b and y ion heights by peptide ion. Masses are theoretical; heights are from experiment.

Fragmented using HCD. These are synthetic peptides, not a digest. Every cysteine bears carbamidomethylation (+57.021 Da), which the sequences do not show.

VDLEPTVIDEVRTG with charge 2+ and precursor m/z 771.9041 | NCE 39
	177.087; 1 <y2>
	215.103; 50 <b2>
	328.187; 21 <b3>
	333.188; 9 <y3>
	432.257; 36 <y4>
	457.229; 7 <b4>
	543.793; 1 <y10^2>
	561.299; 46 <y5>
	655.330; 4 <b6>
	676.326; 29 <y6>
	754.398; 2 <b7>
	789.410; 39 <y7>
	888.479; 22 <y8>
	989.526; 21 <y9>
	1086.579; 100 <y10>
	1215.622; 7 <y11>
	1328.706; 3 <y12>
	1443.733; 2 <y13>

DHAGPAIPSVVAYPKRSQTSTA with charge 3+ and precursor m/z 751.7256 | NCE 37
	191.103; 6 <y2>
	253.093; 100 <b2>
	324.130; 34 <b3>
	381.152; 9 <b4>
	488.265; 7 <y9^2>
	549.242; 22 <b6>
	662.326; 45 <b7>
	750.374; 5 <y7>
	752.401; 11 <b15^2>
	796.426; 15 <y15^2>
	846.410; 7 <b9>
	878.469; 6 <y8>
	945.479; 12 <b10>
	975.522; 43 <y9>
	1138.585; 15 <y10>
	1209.622; 20 <y11>
	1308.691; 10 <y12>
	1591.844; 5 <y15>

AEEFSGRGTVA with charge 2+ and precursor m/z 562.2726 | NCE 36
	189.123; 9 <y2>
	201.087; 100 <b2>
	330.130; 20 <b3>
	347.193; 1 <y4>
	397.711; 1 <y8^2>
	477.198; 1 <b4>
	503.294; 2 <y5>
	560.315; 30 <y6>
	647.347; 88 <y7>
	794.416; 90 <y8>
	923.458; 85 <y9>
	935.422; 12 <b9>
	1034.490; 6 <b10>
	1052.501; 4 <y10>

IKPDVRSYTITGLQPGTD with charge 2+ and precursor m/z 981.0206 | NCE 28
	235.092; 5 <y2>
	242.186; 8 <b2>
	292.114; 3 <y3>
	389.167; 100 <y4>
	454.266; 2 <b4>
	517.225; 6 <y5>
	587.335; 1 <b10^2>
	666.370; 7 <b12^2>
	687.331; 1 <y7>
	709.436; 2 <b6>
	722.912; 5 <b13^2>
	786.941; 18 <b14^2>
	788.378; 3 <y8>
	835.467; 1 <b15^2>
	860.431; 7 <y16^2>
	863.978; 2 <b16^2>
	901.463; 1 <y9>
	914.502; 4 <b17^2>
	924.479; 2 <y17^2>
	959.531; 2 <b8>
	1060.579; 1 <b9>
	1173.663; 6 <b10>
	1274.710; 2 <b11>
	1408.707; 1 <y13>
	1444.816; 10 <b13>
	1507.775; 3 <y14>
	1572.874; 39 <b14>
	1719.855; 8 <y16>